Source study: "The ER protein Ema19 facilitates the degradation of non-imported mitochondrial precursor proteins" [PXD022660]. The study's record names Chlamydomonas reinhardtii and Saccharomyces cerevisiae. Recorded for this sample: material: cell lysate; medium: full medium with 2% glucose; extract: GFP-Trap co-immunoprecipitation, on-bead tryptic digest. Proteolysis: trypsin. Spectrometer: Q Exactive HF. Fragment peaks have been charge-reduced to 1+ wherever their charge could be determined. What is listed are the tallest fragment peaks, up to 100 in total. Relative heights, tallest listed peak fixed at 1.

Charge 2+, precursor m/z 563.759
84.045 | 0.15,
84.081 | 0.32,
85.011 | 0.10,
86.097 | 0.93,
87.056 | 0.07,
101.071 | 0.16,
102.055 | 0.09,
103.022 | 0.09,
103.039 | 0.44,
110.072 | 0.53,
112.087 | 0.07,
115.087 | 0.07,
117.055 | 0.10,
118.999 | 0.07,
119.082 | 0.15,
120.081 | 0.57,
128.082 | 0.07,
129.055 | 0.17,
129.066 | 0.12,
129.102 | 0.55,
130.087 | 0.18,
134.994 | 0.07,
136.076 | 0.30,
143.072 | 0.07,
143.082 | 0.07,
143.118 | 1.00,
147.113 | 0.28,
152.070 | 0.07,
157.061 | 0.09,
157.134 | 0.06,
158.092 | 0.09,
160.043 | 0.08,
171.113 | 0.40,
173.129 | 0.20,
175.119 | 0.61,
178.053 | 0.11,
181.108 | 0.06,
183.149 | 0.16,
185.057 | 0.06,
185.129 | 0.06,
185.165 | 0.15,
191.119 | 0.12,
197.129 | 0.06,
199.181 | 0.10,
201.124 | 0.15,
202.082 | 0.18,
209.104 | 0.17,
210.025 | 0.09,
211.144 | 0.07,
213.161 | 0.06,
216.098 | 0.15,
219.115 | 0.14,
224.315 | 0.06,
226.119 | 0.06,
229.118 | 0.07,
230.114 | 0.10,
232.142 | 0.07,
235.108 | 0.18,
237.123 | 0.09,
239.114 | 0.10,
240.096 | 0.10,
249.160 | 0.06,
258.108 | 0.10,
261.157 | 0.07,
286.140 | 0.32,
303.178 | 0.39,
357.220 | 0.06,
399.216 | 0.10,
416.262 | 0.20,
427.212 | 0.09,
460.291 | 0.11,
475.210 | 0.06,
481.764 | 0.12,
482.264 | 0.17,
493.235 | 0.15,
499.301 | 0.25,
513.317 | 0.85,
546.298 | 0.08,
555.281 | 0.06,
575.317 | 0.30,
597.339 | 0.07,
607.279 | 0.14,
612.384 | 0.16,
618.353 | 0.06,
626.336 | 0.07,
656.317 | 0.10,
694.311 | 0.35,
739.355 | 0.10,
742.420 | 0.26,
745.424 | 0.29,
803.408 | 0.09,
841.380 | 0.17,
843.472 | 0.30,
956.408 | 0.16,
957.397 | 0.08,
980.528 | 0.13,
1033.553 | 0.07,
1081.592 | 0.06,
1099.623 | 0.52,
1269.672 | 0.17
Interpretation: GIDFSNGSSSR
How sure: 0.99
Formula: C45H71N15O19 | Calculated mass: 1125.5051 Da | Intensity explained: 28% | Bond coverage: 6 of 10 | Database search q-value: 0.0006 | Protein: MAP kinase kinase PBS2 (PBS2, P08018) | Residues: 344-354 | Residues whose order the peaks leave open: G1-I2, G7-S10
Assignments:
- 86.097: imm L/I
- 87.056: imm N
- 112.087: imm R-NH3
- 120.081: imm F
- 143.118: a2
- 158.092: y1-NH3
- 171.113: b2
- 175.119: y1
- 286.140: b3
- 493.235: y5
- 607.279: y6
- 694.311: y7
- 841.380: y8
- 956.408: y9